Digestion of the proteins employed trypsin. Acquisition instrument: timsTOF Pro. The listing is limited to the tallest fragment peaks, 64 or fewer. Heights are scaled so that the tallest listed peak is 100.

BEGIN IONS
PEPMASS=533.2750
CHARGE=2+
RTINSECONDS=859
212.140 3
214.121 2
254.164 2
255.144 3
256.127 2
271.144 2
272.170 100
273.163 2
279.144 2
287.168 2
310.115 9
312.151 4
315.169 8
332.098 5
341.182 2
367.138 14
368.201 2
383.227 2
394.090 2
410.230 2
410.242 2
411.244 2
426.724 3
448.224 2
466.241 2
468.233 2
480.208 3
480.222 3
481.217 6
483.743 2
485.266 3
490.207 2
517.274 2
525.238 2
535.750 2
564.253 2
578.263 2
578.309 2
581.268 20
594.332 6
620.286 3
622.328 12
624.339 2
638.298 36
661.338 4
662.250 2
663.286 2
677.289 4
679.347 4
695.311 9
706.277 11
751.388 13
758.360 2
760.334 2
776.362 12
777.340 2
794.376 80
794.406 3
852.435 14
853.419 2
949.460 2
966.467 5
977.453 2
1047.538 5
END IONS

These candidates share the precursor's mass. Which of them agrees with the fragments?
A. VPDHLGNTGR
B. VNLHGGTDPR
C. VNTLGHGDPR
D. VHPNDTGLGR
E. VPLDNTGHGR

The answer is VNTLGHGDPR, option C.

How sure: high
Fragment annotation: 272.170 is y_2, 794.376 is b_8, 638.298 is y_6, 581.268 is y_5, 367.138 is int(GHGD), 852.435 is y_8, 751.388 is y_7, 622.328 is b_6, 776.362 is b_8-H2O, 310.115 is int(HGD), 315.169 is b_3, 594.332 is a_6, 966.467 is y_9, 679.347 is b_7, 661.338 is b_7-H2O, 255.144 is y_2-NH3, 485.266 is b_5, 426.724 is y_8^2+, 620.286 is y_6-H2O, 214.121 is b_2, 410.242 is b_4-H2O, 483.743 is y_9^2+, 777.340 is b_8-NH3, 949.460 is y_9-NH3, 287.168 is a_3, 564.253 is y_5-NH3